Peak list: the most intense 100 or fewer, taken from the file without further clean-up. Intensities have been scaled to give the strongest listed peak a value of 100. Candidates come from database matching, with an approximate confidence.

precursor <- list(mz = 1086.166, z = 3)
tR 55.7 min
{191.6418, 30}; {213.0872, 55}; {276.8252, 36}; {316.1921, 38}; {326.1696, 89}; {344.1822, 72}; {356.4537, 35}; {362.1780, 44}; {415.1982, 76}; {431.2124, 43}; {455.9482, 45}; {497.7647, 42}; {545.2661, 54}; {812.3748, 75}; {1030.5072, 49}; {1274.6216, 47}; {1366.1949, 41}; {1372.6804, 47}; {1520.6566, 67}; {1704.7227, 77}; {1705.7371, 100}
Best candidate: (ac)-TSLSSQPAYTLVFDPSPSMETYSSTDFQK
Chance of being right: 60%
Peak assignments: b(2)-H2O = 213.0872, b(3)-H2O = 326.1696, b(3) = 344.1822, b(4) = 431.2124, y(7) = 812.3748, y(13) = 1520.6566, y(15) = 1704.7227, y(15) M+1 = 1705.7371

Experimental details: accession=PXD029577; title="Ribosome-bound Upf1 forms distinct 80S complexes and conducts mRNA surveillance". The sample material stems from Saccharomyces cerevisiae. Conditions of this sample: method: Orbitrap Fusion Lumos, C-terminal FLAG tag dataset. Protein digestion was performed with trypsin.